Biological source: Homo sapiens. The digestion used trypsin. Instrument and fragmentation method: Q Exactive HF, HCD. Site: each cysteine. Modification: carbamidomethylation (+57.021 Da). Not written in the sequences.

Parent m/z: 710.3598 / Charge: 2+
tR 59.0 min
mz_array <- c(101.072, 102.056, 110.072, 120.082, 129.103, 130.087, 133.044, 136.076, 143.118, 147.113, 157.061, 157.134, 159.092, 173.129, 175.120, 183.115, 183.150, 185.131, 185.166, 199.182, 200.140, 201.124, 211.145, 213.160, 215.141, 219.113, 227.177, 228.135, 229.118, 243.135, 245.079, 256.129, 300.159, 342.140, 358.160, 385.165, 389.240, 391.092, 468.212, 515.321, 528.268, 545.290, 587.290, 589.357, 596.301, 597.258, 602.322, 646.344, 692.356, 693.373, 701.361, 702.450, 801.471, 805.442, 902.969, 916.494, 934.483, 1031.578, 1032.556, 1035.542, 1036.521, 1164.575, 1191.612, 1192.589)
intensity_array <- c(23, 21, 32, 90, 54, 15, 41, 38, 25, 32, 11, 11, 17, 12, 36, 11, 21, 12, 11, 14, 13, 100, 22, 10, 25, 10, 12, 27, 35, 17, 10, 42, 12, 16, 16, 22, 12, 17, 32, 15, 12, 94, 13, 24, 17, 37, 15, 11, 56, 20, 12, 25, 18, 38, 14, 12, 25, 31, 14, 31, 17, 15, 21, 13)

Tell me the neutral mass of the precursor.
In daltons, 1418.705, from (m/z − 1.00728) × 2.

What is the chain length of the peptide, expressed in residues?
It contains 11 residues.

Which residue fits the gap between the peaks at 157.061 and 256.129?
It works out to 99.068, which fits valine (V) (residue mass 99.068).

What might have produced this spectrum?
[+27.9949]-QVETELFPCLR
Certainty: fairly confident

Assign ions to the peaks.
101.072 = immonium Q; 102.056 = immonium E; 120.082 = immonium F; 133.044 = immonium C(cam); 157.061 = b1; 175.120 = y1; 228.135 = a2; 256.129 = b2; 468.212 = b4-H2O; 545.290 = y4; 597.258 = b5-H2O; 692.356 = y5; 805.442 = y6; 934.483 = y7; 1035.542 = y8; 1164.575 = y9

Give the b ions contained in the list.
b1 and b2.

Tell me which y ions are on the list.
y1, y4, y5, y6, y7, y8 and y9.

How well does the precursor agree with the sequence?
That is an error of +13.1 ppm, since the calculated m/z is 710.3505.

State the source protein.
Aflatoxin B1 aldehyde reductase member 2 (AKR7A2, O43488), residues 206 to 216; the same sequence is also encoded elsewhere (other genes: 2).